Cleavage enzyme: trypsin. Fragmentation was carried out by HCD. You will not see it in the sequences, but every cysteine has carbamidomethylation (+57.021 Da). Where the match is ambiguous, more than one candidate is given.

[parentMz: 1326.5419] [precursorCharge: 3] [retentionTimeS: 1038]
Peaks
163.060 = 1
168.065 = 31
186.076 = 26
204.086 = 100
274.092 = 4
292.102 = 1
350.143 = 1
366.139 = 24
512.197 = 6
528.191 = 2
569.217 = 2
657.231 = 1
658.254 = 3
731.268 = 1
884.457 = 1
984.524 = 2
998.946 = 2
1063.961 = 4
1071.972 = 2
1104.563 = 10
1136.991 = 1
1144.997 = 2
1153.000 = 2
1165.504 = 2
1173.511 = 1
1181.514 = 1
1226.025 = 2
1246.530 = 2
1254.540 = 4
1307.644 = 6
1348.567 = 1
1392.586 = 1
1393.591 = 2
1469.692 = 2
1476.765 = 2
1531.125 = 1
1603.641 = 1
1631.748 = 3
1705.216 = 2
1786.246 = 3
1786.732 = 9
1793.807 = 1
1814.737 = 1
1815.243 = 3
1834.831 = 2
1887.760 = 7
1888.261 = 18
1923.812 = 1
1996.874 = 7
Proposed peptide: unidentified
Measured neutral mass: 3976.604 Da